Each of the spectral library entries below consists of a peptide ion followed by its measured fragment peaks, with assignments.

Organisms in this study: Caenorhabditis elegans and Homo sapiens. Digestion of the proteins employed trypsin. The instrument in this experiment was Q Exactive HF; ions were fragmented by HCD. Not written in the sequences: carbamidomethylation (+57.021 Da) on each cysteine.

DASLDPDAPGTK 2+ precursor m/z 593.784
800.382: 33 = y8+
685.353: 94 = y7+
473.275: 31 = y5+
402.235: 100 = y4+
355.071: 21
348.191: 11
343.178: 22 = y7++
334.177: 22 = y7-H2O++
316.150: 25 = internal SLD
285.009: 14
274.104: 42 = b3+
260.197: 13
256.093: 46 = b3-H2O+
249.159: 14
229.118: 11 = internal LD
221.128: 11
218.150: 14
213.033: 22
201.124: 42 = internal SL
187.107: 15
187.071: 67 = b2+
185.129: 17
175.119: 25
173.129: 47 = internal SL-CO
173.092: 14
159.077: 73 = a2+
157.134: 17
152.058: 14
147.113: 58 = y1+
147.076: 11
136.076: 54
130.087: 30 = y1-NH3+
129.103: 52 = y1-H2O+
120.081: 38
110.072: 46
102.055: 17
101.072: 14
86.097: 97 = L/I immonium
84.081: 35 = K-NH3 immonium
84.045: 15
Conf.: very strong, 99%

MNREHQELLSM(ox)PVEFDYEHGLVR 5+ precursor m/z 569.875
1264.598: 10 = y10+
1135.551: 11 = y9+
989.476: 9
988.486: 24 = y8+
925.402: 11 = b7+
873.457: 21 = y7+
730.858: 13 = y12++
710.398: 22 = y6+
693.318: 15 = b11++
684.313: 27 = b11-H2O++
668.295: 18 = b5+
632.803: 26 = y10++
623.796: 38 = y10-H2O++
619.801: 31 = b10++
618.289: 20
610.796: 98 = b10-H2O++
604.804: 11
581.353: 45 = y5+
576.287: 37 = b9++
557.275: 9
519.744: 100 = b8++
505.746: 24
497.255: 11
494.747: 15 = y8++
469.224: 16
468.720: 9
463.201: 81 = b7++
444.293: 45 = y4+
437.233: 14 = y7++
398.680: 20 = b6++
326.169: 10 = internal PVE
320.654: 11
291.179: 18 = y5++
249.124: 18
244.166: 31
233.165: 10
231.113: 13
201.123: 13 = internal LS
199.181: 15
197.129: 15 = internal PV
Conf.: very strong, 99%